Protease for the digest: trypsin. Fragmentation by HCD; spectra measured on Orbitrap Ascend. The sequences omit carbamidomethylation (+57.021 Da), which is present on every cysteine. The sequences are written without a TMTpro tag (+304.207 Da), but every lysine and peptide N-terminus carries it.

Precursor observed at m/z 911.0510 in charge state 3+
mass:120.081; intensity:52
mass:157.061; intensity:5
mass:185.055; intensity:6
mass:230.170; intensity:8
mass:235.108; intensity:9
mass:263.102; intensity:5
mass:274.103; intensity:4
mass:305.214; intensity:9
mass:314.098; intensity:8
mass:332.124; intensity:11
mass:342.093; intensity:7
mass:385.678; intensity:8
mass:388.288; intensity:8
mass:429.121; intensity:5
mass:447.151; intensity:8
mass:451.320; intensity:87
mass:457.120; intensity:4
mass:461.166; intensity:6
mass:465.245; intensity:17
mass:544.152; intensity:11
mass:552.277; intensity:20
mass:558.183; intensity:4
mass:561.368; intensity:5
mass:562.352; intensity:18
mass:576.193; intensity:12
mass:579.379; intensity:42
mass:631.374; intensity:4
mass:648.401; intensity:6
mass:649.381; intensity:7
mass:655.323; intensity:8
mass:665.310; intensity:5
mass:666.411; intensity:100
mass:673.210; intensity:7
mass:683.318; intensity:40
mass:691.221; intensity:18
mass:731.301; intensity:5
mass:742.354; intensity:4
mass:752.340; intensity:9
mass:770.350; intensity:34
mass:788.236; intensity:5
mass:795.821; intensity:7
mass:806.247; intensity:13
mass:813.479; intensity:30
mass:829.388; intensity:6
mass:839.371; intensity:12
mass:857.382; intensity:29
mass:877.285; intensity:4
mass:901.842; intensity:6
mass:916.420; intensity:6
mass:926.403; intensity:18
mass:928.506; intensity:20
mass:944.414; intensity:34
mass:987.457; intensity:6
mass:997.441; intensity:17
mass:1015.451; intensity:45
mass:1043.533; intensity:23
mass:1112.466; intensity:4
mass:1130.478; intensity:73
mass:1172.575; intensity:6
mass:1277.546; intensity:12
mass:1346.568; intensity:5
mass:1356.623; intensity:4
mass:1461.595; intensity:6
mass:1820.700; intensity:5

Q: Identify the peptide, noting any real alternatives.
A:
1. CSMSSSADFS(+79.97)DEDDFSQK - 0.99

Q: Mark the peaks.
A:
| m/z | ion |
|---|---|
| 120.081 | immonium F |
| 235.108 | internal-FS |
| 263.102 | internal-DF |
| 274.103 | internal-SAD |
| 305.214 | cleaved tag |
| 451.320 | y1 |
| 465.245 | b1 |
| 552.277 | b2 |
| 561.368 | y2-H2O |
| 562.352 | y2-NH3 |
| 579.379 | y2 |
| 648.401 | y3-H2O |
| 649.381 | y3-NH3 |
| 655.323 | a3 |
| 665.310 | b3-H2O |
| 666.411 | y3 |
| 683.318 | b3 |
| 742.354 | a4 |
| 752.340 | b4-H2O |
| 770.350 | b4 |
| 813.479 | y4 |
| 829.388 | a5 |
| 839.371 | b5-H2O |
| 857.382 | b5 |
| 916.420 | a6 |
| 926.403 | b6-H2O |
| 928.506 | y5 |
| 944.414 | b6 |
| 987.457 | a7 |
| 997.441 | b7-H2O |
| 1015.451 | b7 |
| 1043.533 | y6 |
| 1112.466 | b8-H2O |
| 1130.478 | b8 |
| 1172.575 | y7 |
| 1277.546 | b9 |
| 1346.568 | b10-H3PO4 |
| 1356.623 | y9-H3PO4 |
| 1461.595 | b11-H3PO4 |
| 1820.700 | b14-H3PO4 |

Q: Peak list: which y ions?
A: y1, y2, y3, y4, y5, y6 and y7.